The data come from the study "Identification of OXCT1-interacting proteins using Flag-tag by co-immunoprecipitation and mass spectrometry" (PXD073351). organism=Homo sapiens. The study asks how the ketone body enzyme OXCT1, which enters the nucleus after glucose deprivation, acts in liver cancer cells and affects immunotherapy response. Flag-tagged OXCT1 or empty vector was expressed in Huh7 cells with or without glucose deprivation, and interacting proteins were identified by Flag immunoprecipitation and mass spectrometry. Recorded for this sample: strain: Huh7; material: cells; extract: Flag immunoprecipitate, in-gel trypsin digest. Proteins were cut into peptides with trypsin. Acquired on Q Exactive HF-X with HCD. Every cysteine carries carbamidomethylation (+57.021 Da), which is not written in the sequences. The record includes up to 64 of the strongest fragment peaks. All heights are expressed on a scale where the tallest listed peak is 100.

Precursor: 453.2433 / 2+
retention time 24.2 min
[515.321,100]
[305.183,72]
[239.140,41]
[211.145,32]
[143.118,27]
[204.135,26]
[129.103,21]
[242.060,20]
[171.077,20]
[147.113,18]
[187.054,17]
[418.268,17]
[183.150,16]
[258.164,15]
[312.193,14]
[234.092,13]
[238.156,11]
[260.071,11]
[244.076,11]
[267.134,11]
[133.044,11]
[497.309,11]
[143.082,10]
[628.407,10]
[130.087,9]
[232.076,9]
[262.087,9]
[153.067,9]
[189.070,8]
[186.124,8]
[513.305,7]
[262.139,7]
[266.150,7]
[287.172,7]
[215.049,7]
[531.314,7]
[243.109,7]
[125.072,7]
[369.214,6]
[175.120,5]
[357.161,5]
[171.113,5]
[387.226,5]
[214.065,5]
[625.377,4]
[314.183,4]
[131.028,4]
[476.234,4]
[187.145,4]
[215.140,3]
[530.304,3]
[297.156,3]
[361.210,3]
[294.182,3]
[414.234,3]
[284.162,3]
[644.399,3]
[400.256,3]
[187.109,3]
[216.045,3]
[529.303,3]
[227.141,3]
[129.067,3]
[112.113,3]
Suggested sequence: CTLP(ox)LTGK, low
Fragment ions: {"y1-H2O": 129.10, "y1-NH3": 130.09, "a1": 133.04, "y1": 147.11, "y2-H2O": 186.12, "y2-NH3": 187.11, "y2": 204.14, "a2": 234.09, "b2-H2O": 244.08, "b2": 262.09, "y3-H2O": 287.17, "y3": 305.18, "b3-H2O": 357.16, "y4-H2O": 400.26, "y4": 418.27, "y5-H2O": 513.31, "y5": 531.31, "y6": 644.40}